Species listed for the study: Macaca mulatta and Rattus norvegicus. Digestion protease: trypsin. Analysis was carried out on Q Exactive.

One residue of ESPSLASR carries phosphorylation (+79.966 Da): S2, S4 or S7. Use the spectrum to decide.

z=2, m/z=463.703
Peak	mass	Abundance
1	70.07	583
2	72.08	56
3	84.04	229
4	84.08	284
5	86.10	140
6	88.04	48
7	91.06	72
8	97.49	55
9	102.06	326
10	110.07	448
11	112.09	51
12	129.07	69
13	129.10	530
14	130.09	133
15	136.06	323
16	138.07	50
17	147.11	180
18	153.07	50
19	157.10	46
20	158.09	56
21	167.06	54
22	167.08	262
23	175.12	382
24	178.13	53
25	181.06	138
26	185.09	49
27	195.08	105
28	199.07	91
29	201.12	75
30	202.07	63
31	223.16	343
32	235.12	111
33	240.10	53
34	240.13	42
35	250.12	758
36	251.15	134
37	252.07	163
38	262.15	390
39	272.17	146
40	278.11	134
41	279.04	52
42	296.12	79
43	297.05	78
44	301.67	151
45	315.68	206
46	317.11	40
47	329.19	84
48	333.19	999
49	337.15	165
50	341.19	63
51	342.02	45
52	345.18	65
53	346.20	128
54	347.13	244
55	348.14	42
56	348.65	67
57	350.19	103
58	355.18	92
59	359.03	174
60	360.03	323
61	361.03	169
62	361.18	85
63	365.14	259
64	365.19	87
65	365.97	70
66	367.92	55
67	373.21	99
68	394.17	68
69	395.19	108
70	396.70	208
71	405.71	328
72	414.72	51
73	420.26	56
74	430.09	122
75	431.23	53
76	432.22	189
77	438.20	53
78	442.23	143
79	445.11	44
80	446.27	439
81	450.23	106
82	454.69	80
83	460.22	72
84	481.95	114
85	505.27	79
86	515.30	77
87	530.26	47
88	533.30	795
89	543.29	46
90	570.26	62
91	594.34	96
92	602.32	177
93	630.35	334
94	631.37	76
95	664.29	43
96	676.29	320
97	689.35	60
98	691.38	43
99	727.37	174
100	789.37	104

Position of the modification: S2. Written out: ES[+79.9663]PSLASR. The fragment evidence, y6(2+) at 315.68, y5 at 533.30 and y6 at 630.35, agrees with S2 but not with S4. Modification at S2 explains y3 at 333.19, y4 at 446.27 and y5 at 533.30; modification at S7 does not.

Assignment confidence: 99%
Interpreted peaks: 175.12 (y1) | 262.15 (y2) | 333.19 (y3) | 446.27 (y4) | 533.30 (y5) | 630.35 (y6) | 315.68 (y6(2+)) | 297.05 (b2) | 158.09 (y1-17) | 350.19 (y7-98(2+)) | 199.07 (b2-98) | 279.04 (b2-18) | 296.12 (b3-98) | 102.06 (a1) | 454.69 (precursor-18(2+)) | 70.07 (imm P) | 84.04 (imm E-18) | 86.10 (imm L/I) | 112.09 (imm R-17)